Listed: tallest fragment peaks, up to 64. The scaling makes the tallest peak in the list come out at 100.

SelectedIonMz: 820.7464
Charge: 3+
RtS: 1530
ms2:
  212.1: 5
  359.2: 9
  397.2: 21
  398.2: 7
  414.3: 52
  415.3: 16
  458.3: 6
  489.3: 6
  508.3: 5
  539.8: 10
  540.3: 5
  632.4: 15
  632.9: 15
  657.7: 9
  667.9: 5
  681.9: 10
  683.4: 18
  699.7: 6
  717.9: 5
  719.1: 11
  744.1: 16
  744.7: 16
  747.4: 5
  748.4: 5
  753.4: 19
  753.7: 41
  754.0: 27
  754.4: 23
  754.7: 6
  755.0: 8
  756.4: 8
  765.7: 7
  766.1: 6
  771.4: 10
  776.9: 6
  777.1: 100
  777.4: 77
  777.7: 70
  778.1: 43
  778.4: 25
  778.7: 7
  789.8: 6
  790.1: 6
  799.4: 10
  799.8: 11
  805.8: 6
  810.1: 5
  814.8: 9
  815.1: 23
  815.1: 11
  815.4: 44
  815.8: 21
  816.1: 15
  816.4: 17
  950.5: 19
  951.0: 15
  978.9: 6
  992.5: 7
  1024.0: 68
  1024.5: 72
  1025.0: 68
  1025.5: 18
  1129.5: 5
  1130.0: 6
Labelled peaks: 397.2 [b8²⁺ or y4-NH3], 414.3 [y4], 415.3 [y4+i], 489.3 [b10²⁺], 508.3 [b5], 539.8 [b11²⁺], 632.4 [b13²⁺], 681.9 [b14²⁺], 753.7 [b22³⁺], 756.4 [y22³⁺], 777.1 [b23³⁺ or b16-H2O²⁺], 815.1 [precursor-H2O³⁺], 950.5 [b19²⁺], 1024.5 [b20²⁺], 1129.5 [b22²⁺]
Peptide call: GHGKKVADALTNAVAHVDDM[Oxidation]PNAL
Probability correct: 0.90
PTMs: oxidation on M20
Elemental formula: C104H170N32O35S
Calculated mass: 2459.2227 Da
Intensity explained: 33%
Bond coverage: 9 of 23
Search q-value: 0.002
Protein: Hemoglobin subunit alpha (HBA1, P69905)
Taxon: Homo sapiens
Observed mass: 2459.217 Da
Termini: one end was not made by the enzyme
Order taken from the database: G1-H2, G3-K5, V6-L10, N12-A13, A15-D19, P21-N22, A23-L24

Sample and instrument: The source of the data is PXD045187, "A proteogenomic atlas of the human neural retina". Sample species: Homo sapiens. Recorded for this sample: material: neural retina; clinical group: healthy (no visual impairment). Digestion of the proteins employed chymotrypsin. The data come from timsTOF Pro 2. MS2 resolution: low (0.5 m/z tolerance).